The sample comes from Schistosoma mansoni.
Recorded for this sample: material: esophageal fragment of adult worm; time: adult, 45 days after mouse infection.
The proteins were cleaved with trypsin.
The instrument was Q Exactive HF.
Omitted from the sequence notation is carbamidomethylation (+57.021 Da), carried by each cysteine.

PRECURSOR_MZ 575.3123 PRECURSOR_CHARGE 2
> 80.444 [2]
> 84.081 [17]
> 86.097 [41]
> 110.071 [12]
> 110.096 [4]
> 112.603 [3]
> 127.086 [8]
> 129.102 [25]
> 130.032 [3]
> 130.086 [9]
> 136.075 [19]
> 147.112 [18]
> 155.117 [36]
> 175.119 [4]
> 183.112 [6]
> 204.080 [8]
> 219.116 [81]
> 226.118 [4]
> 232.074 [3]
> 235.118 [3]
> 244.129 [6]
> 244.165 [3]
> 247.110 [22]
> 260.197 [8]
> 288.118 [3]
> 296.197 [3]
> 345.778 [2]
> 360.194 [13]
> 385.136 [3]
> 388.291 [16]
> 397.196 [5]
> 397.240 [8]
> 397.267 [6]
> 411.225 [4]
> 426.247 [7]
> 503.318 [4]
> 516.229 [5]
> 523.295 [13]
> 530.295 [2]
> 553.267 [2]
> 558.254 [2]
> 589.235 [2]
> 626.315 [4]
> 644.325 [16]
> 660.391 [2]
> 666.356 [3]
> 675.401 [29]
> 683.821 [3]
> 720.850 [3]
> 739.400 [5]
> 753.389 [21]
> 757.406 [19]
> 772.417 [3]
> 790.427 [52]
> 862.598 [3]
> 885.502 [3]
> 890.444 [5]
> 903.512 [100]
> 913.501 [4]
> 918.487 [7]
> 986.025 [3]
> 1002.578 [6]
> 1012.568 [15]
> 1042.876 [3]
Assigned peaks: [(147.112, "y1 +K"), (260.197, "y2 +L"), (388.291, "y3 +K"), (503.318, "y4 +D"), (675.401, "y6 +TA"), (790.427, "y7 +D"), (903.512, "y8 +L"), (1002.578, "y9 +V"), (247.110, "b2 +M[Oxidation]V"), (360.194, "b3 +L"), (129.102, "y1-H2O"), (130.086, "y1-NH3"), (772.417, "y7-H2O"), (885.502, "y8-H2O"), (183.112, "b2-CH4SO"), (296.197, "b3-CH4SO"), (411.225, "b4-CH4SO"), (558.254, "b5-H2O"), (219.116, "a2"), (244.129, "int DK"), (288.118, "int DTA"), (84.081, "imm. K-NH3"), (86.097, "imm. L/I")]
Ranking:
- M[Oxidation]VLDTADKLK (99%)
Formula: C49H88N12O17S; Calculated mass: 1148.6111 Da; Precursor mass error: -0.9 ppm; Cleavages seen: 8 of 9; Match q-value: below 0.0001